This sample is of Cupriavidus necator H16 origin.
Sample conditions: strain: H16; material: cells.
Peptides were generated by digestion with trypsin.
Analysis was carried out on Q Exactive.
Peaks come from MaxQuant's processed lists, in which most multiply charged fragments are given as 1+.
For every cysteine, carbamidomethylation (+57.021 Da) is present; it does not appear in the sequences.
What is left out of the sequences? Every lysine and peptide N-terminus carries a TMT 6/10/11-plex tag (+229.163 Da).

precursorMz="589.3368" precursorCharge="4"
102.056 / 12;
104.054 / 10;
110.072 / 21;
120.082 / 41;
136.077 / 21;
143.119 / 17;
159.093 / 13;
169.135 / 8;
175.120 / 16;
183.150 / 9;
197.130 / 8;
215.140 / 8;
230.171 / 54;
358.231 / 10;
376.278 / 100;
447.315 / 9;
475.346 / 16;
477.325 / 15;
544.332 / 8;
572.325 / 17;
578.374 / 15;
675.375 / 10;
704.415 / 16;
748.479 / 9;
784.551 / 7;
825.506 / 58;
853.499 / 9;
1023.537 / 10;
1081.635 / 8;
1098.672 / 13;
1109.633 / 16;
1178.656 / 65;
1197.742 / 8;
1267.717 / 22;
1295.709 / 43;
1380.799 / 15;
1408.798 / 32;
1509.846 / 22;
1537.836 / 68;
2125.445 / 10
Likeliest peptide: QVDAGGRPVWLEIDGGVK
ID confidence: 0.99
Elemental formula: C100[13C]8H174N26[15N]2O30; Precursor error: +0.9 ppm; Share of listed intensity explained: 54%; Backbone bonds with an ion: 9 of 17; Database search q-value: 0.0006; Source protein: Ribulose-phosphate 3-epimerase 1 (rpe1, P40117); Residues: 179-196; Taxon: Cupriavidus necator; Measured neutral mass: 2353.318 Da; Residues the ladder does not order: V2-D3, A4-V9, D14-G16
Peak assignments: 376.278 -> y1+, 1537.836 -> b12+, 230.171 -> whole tag, 1295.709 -> b10+, 1408.798 -> b11+, 1509.846 -> a12+, 1267.717 -> a10+, 572.325 -> b3+, 475.346 -> y2+, 704.415 -> y5+, 1109.633 -> b9+, 1380.799 -> a11+, 159.093 -> imm. W, 102.056 -> imm. E, 358.231 -> b1+, 544.332 -> a3+, 1081.635 -> a9+